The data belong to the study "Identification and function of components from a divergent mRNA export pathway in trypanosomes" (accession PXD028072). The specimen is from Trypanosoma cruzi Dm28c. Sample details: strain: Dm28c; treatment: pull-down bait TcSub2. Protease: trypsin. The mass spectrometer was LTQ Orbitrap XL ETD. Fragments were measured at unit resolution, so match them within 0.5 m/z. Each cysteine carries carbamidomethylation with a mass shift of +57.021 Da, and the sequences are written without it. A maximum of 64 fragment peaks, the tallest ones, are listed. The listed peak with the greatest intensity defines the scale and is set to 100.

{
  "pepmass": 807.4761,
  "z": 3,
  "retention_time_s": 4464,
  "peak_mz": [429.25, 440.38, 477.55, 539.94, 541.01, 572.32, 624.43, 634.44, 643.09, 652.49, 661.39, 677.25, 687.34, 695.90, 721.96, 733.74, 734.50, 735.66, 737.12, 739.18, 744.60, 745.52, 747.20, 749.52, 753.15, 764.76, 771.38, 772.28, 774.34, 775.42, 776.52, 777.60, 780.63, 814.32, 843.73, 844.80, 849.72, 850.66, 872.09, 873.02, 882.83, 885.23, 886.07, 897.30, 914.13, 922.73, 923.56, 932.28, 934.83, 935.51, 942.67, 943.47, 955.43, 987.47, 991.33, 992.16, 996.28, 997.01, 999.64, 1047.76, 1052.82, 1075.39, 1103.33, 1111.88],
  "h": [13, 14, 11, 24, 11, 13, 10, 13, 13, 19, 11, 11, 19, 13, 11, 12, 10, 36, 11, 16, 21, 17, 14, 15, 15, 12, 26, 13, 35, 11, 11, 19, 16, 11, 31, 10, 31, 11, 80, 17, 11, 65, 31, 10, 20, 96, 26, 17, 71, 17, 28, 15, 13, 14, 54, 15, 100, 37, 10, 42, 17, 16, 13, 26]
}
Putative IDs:
1. TPQLLVAAVQGLSSLGPVSVLDKK	90%
Mods: none; Calculated monoisotopic mass: 2419.4050 Da; Backbone bonds with an ion: 9 of 23; Species: Trypanosoma cruzi; Cleavage: one end was not made by the enzyme
Fragment ions: 440.38 [b4], 634.44 [b6-H2O], 652.49 [b6], 764.76 [y15^2], 814.32 [y16^2], 849.72 [y17^2], 885.23 [y18^2], 934.83 [y19^2], 942.67 [y9], 943.47 [y9 isotope], 991.33 [y20^2], 1047.76 [y21^2], 1111.88 [y22^2]